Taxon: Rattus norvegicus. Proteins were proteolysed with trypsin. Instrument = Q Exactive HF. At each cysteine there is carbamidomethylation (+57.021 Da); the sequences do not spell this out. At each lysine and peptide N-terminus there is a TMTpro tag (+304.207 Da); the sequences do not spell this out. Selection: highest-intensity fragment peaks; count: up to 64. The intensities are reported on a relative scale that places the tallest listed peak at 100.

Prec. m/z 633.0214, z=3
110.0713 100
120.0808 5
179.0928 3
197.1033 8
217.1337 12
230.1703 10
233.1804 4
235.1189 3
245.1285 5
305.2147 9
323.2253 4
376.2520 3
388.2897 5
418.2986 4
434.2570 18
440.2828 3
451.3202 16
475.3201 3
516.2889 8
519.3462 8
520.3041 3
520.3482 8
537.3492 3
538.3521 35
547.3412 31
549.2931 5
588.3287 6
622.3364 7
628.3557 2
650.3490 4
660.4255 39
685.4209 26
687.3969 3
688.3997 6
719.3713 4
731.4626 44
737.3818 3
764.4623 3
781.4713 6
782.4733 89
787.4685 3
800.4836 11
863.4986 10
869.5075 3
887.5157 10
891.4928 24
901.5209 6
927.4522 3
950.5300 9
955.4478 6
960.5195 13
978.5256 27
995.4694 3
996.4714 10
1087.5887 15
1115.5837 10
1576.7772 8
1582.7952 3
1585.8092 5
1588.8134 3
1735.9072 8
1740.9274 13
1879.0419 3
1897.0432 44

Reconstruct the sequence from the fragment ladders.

The neutral mass calculated from the precursor m/z 633.0214 and charge 3+ is 1896.042 Da.

y series | from C-terminus | start H2O + H+ (19.018):
y1 451.3202: +432.3024 = K(+304.21)
y2 538.3521: +87.0319 = S
y3 685.4209: +147.0688 = F
y4 782.4733: +97.0524 = P
Delta (MH+ - last y): 1114.58 = a stretch that the mass alone does not identify

b-ion series, N-terminus onward, starting at 1.007 (a proton):
b1 434.2570: +433.2497 = E with the terminal +304.21
b2 547.3412: +113.0842 = L/I
b3 660.4255: +113.0843 = L/I
b4 731.4626: +71.0371 = A
b5 891.4928: +160.0302 = C(+57.02)
b6 978.5256: +87.0328 = S
b7 1115.5837: +137.0581 = H

Calculated mass 1896.042 Da; matched peptide ELLACSHPFSK. The mass differences alone cannot distinguish L from I.

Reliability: 99%
Fragment assignments:
* 110.0713 = immonium H
* 120.0808 = immonium F
* 217.1337 = int. PF-CO
* 235.1189 = int. HP
* 245.1285 = int. PF
* 305.2147 = tag ion
* 434.2570 = b1
* 451.3202 = y1
* 519.3462 = a2
* 538.3521 = y2
* 547.3412 = b2
* 549.2931 = b7-H2O²⁺
* 660.4255 = b3
* 685.4209 = y3
* 731.4626 = b4
* 764.4623 = y4-H2O
* 782.4733 = y4
* 863.4986 = a5
* 891.4928 = b5
* 901.5209 = y5-H2O
* 950.5300 = a6
* 960.5195 = b6-H2O
* 978.5256 = b6
* 1087.5887 = a7
* 1115.5837 = b7
* 1897.0432 = precursor